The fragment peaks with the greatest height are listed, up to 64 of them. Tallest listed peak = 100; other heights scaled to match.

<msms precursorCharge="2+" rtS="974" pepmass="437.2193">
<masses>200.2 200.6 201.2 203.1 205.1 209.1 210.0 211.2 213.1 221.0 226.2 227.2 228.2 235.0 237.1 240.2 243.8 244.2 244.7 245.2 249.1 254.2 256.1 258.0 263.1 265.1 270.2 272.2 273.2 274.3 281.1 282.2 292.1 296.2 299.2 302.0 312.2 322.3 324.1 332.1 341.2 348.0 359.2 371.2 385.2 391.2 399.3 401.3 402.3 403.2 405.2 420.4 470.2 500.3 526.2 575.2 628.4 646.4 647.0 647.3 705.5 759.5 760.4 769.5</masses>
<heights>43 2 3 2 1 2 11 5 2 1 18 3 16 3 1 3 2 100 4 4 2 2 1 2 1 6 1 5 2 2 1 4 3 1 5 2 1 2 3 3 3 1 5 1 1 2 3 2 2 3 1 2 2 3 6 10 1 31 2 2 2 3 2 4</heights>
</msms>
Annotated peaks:
200.2,a2
210.0,b2-18
226.2,y2-18
228.2,b2
244.2,y2
244.7,y4^2
282.2,b3-17
299.2,b3
341.2,y3-18
359.2,y3
575.2,y5
646.4,y6
759.5,y7
760.4,y7 13C
Best candidate: NLASEDPK, very high, 99%
Modifications: none
Precursor mass error: +0.1 ppm
Intensity explained: 69%
Bonds covered: 6 of 7
Protein: Helicase ARIP4 (RAD54L2, Q9Y4B4)
Residues: 92-99
Protein's organism: Homo sapiens
Observed mass: 872.424 Da
Stretches of unproven order: P7-K8

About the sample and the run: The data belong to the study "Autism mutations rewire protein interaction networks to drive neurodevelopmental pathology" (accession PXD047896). Species: Homo sapiens. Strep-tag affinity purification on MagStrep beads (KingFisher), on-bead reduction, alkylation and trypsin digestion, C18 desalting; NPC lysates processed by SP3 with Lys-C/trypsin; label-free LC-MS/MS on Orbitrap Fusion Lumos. Recorded for this sample: method: Orbitrap Fusion Lumos, label-free. Enzyme used for proteolysis: trypsin. Fragmentation type: HCD. Fragment masses are of low resolution, good to about 0.5 m/z.